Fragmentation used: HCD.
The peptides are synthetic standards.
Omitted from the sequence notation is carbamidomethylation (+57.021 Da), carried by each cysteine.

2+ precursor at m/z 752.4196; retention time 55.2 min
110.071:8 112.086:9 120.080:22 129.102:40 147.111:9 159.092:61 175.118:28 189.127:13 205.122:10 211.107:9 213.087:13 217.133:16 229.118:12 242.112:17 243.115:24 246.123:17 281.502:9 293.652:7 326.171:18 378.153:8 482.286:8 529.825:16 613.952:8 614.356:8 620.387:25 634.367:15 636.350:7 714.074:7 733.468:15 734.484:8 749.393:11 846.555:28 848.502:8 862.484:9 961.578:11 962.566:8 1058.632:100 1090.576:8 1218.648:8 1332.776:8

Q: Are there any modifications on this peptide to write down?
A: No, none.

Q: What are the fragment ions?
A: {"175.12": "y1 +R", "620.39": "y5", "733.47": "y6 +I", "846.56": "y7 +L", "961.58": "y8 +D", "1058.63": "y9 +P", "529.83": "y9++", "242.11": "b3-H2O", "213.09": "int PD", "229.12": "int DL", "326.17": "int PDL", "112.09": "immonium R-NH3", "120.08": "immonium F", "159.09": "immonium W"}

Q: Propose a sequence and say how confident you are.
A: ATSWPDLIAKVFR
Estimated probability: 0.99

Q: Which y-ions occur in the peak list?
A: y1, y5, y6, y7, y8 and y9.

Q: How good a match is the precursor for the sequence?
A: The calculated m/z equals 752.4196; accordingly, the error equals +0.1 ppm.